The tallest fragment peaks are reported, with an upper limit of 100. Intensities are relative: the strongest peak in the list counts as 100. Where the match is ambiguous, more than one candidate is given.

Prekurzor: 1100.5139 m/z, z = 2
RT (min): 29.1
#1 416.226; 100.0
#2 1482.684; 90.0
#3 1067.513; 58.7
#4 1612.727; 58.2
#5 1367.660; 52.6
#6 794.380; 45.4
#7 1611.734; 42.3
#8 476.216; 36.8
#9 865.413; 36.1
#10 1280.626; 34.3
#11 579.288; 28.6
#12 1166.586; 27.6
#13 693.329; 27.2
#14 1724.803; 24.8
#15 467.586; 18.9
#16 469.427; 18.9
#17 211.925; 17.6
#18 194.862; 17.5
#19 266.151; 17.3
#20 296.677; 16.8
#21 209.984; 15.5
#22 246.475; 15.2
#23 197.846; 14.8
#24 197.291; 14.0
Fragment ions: y4 = 416.226; b4 = 476.216; y5 = 579.288; y6 = 693.329; y7 = 794.380; y8 = 865.413; y10 = 1067.513; y11 = 1166.586; y12 = 1280.626; y13 = 1367.660; y14 = 1482.684; y15 = 1611.734; y15 M+1 = 1612.727; y16 = 1724.803
Proposed sequence: ISM(+15.99)QLEN(+0.98)SNVTTATNYPSGR
Probability: 99%
Chemical formula: C90H146N26O36S
Monoisotopic mass: 2199.0114 Da
Error: +0.8 ppm
Bonds covered: 12 of 19
Order not shown by the fragments: I1-Q4, P17-R20

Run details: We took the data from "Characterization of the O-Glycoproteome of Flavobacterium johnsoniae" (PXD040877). In terms of species, the sample is from Flavobacterium johnsoniae UW101. The sample: strain: UW101; extract: SDS-PAGE gel bands, trypsin digest. enzyme=trypsin. The mass spectrometer used for acquisition was Orbitrap Fusion Lumos.